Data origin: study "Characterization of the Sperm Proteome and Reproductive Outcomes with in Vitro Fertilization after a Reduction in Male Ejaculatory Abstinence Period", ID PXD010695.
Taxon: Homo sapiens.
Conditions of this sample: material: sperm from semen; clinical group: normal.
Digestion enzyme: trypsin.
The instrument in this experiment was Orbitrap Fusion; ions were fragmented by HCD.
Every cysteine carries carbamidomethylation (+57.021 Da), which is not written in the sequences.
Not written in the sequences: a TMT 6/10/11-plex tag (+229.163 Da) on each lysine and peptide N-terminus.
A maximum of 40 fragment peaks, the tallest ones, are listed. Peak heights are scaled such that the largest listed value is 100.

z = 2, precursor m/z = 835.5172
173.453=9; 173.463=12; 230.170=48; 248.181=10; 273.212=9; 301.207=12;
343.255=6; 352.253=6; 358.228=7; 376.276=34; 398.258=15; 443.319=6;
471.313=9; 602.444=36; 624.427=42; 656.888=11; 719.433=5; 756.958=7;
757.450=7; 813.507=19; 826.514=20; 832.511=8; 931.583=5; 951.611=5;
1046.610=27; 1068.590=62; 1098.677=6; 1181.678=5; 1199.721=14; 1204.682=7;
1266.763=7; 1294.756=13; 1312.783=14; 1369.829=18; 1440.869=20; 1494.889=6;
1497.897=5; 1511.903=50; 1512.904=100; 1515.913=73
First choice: AGLTFLVDLIK with a sodium ion in place of a proton (+21.982 Da) (unlocalised) (confidence 0.90)
Protein match: Maltose/maltodextrin-binding periplasmic protein (malE, P0AEX9); Measured neutral mass: 1669.020 Da
Ion assignments:
y1	376.276
y3	602.444
y6	951.611
y7	1098.677
y8	1199.721
y10	1369.829
b1	301.207
b2	358.228
b3	471.313
b5	719.433
b6	832.511
b7	931.583
b8	1068.590
b9	1181.678
b10	1294.756
a1	273.212
a3	443.319
a10	1266.763
parent-H2O++	826.514
cleaved tag	230.170